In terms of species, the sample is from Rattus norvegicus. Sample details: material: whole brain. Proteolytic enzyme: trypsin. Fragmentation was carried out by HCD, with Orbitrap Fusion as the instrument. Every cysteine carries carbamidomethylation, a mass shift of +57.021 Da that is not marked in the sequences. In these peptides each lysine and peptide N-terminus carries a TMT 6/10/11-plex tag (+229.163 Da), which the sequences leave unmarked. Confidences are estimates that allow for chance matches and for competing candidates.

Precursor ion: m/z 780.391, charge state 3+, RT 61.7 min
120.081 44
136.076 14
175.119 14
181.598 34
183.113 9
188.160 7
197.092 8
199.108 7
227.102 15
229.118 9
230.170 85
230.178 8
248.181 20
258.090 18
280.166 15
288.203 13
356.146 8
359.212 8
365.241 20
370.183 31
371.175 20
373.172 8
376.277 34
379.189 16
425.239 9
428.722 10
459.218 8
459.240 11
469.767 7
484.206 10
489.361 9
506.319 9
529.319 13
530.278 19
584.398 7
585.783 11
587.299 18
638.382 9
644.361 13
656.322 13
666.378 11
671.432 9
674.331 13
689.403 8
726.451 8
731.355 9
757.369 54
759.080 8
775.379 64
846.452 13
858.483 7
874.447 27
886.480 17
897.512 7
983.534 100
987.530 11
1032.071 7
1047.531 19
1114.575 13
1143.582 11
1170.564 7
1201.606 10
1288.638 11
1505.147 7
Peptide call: DGGAGSTVLSSMPCLLM(+15.99)ELR - 98%
Mods: oxidation on M17 | Intensity explained: 52% | Backbone bonds with an ion: 10 of 19 | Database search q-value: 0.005 | Protein's organism: Rattus norvegicus | Measured neutral mass: 2338.151 Da | Stretches of unproven order: D1-G3, S10-M12, P13-E18
Peak identities: y_1 (175.119) | cleaved tag (230.170) | y_2 (288.203) | PCL internal (371.175) | b_3 (459.240) | b_4 (530.278) | b_5 (587.299) | b_6-H2O (656.322) | b_6 (674.331) | y_6-CH4SO (726.451) | b_7-H2O (757.369) | b_7 (775.379) | a_8 (846.452) | b_8 (874.447) | y_7-CH4SO (886.480) | y_8-CH4SO (983.534) | b_9 (987.530) | y_8 (1047.531) | y_9-CH4SO (1114.575) | b_11-H2O (1143.582) | y_10-CH4SO (1201.606) | y_11-CH4SO (1288.638)